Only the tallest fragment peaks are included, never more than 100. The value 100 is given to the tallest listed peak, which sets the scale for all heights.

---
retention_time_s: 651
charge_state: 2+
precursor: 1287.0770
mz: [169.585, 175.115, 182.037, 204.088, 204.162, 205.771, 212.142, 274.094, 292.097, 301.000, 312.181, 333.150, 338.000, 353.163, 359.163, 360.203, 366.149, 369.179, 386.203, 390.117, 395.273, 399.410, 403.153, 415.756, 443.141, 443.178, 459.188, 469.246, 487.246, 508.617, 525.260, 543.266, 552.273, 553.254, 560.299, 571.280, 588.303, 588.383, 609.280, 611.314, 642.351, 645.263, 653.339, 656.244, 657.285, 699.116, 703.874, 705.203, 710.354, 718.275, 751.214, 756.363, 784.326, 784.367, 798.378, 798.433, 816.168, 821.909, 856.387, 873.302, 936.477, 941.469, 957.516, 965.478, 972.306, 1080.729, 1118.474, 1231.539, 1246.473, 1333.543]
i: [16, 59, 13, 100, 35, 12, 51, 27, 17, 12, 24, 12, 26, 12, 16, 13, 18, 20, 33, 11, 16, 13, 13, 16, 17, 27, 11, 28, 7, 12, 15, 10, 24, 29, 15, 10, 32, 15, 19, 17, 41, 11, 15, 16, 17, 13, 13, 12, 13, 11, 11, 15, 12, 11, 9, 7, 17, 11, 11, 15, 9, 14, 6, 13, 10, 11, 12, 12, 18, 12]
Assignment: KQETTPINDNVSQC(+71.04)C(+57.02)SSSYANR (prob. 40%) or other (prob. 60%)
Annotated peaks:
175.115: y1
359.163: internal-QET
360.203: y3
369.179: b3-17
386.203: b3
469.246: b4-18
487.246: b4
560.299: a5
571.280: b5-17
588.303: b5
784.367: y7
798.433: b7
1118.474: y9
1246.473: y10
1333.543: y11

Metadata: Taxonomy: Gallus gallus. Experimental condition: strain: Hy-line Brown; material: serum; heat stress: chronic cyclic 27-35 °C; method: nanoLC-MS/MS Q-TOF positive mode. Digestion: trypsin.